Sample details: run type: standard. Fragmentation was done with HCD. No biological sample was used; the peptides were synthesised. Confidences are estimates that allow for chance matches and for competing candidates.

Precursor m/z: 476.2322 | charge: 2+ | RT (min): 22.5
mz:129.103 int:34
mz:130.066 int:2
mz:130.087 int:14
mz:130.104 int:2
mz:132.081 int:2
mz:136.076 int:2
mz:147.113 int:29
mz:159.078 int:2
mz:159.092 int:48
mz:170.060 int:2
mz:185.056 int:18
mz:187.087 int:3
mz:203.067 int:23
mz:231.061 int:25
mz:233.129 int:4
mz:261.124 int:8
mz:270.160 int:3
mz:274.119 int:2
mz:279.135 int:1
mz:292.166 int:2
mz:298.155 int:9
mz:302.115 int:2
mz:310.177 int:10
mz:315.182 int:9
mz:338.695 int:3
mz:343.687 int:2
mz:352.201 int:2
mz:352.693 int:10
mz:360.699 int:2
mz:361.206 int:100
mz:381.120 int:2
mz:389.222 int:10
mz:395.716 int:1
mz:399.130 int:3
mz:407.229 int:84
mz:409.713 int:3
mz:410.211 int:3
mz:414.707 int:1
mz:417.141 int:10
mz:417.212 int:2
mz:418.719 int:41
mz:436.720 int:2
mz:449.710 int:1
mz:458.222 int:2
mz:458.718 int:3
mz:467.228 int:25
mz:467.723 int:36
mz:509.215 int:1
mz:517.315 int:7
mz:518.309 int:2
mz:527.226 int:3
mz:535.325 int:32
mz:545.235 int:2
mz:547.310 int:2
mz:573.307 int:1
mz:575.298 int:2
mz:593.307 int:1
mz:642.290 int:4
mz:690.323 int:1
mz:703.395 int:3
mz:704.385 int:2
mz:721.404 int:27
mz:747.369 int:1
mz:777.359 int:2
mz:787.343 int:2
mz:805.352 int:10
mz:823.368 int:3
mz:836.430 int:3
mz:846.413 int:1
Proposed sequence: DDWKPYK, 99%
Calculated monoisotopic mass: 950.4498 Da; Share of listed intensity explained: 88%; Bond coverage: 6 of 6; Precursor neutral mass: 950.450 Da; Residues the ladder does not order: none
Ions assigned:
m/z 129.10: y1-H2O
m/z 130.09: y1-NH3
m/z 130.10: y1-H2O M+1
m/z 136.08: Y immonium
m/z 147.11: y1
m/z 159.09: W immonium
m/z 203.07: a2
m/z 231.06: b2
m/z 233.13: int(PY-CO)
m/z 261.12: int(PY)
m/z 274.12: int(DW-CO)
m/z 292.17: y2-H2O
m/z 302.12: int(DW)
m/z 310.18: y2
m/z 315.18: int(WK)
m/z 352.69: y5-NH3²⁺
m/z 361.21: y5²⁺
m/z 389.22: y3-H2O
m/z 399.13: b3-H2O
m/z 407.23: y3
m/z 409.71: y6-H2O²⁺
m/z 417.14: b3
m/z 418.72: y6²⁺
m/z 467.23: precursor-H2O²⁺
m/z 467.72: precursor-NH3²⁺
m/z 517.32: y4-H2O
m/z 527.23: b4-H2O
m/z 535.33: y4
m/z 545.24: b4
m/z 575.30: int(WKPY)
m/z 642.29: b5
m/z 721.40: y5
m/z 777.36: a6
m/z 787.34: b6-H2O
m/z 805.35: b6
m/z 836.43: y6